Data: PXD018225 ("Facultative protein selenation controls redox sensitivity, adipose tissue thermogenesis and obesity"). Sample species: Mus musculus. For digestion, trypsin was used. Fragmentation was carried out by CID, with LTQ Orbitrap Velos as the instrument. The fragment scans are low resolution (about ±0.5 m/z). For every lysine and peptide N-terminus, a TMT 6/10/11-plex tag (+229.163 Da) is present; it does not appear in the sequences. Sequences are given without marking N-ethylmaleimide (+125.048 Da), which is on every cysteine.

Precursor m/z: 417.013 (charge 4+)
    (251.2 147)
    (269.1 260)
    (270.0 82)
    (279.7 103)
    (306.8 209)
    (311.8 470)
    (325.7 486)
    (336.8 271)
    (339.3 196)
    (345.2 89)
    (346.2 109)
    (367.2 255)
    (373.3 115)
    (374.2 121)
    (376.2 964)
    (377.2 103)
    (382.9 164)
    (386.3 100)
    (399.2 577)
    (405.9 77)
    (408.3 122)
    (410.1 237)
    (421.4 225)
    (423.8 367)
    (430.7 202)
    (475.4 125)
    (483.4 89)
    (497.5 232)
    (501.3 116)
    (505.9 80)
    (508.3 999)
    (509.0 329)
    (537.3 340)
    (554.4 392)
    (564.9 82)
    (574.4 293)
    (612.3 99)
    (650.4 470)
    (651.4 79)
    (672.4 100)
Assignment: HLGLPVFNT(-18.01)VK - fairly high
Calculated mass: 1664.0179 Da
Bonds covered: 9 of 10
Source protein: Succinate--CoA ligase [ADP/GDP-forming] subunit alpha, mitochondrial (Suclg1, Q9WUM5)
Residues: 95-105
Protein's organism: Mus musculus
Ion assignments:
    (251.2 147) "?"
    (269.1 260) "b3(2+)"
    (270.0 82) "?"
    (279.7 103) "y3(2+)"
    (306.8 209) "?"
    (311.8 470) "?"
    (325.7 486) "b4(2+)"
    (336.8 271) "y4(2+)"
    (339.3 196) "a1"
    (345.2 89) "?"
    (346.2 109) "?"
    (367.2 255) "b1"
    (373.3 115) "?"
    (374.2 121) "b5(2+)"
    (376.2 964) "y1"
    (377.2 103) "y1 M+1"
    (382.9 164) "?"
    (386.3 100) "?"
    (399.2 577) "?"
    (405.9 77) "?"
    (408.3 122) "?"
    (410.1 237) "?"
    (421.4 225) "?"
    (423.8 367) "b6(2+)"
    (430.7 202) "?"
    (475.4 125) "y2"
    (483.4 89) "?"
    (497.5 232) "b7(2+)"
    (501.3 116) "?"
    (505.9 80) "?"
    (508.3 999) "y7(2+)"
    (509.0 329) "?"
    (537.3 340) "b3"
    (554.4 392) "b8(2+)"
    (564.9 82) "y8(2+)"
    (574.4 293) "?"
    (612.3 99) "?"
    (650.4 470) "b4"
    (651.4 79) "b4 M+1"
    (672.4 100) "y4"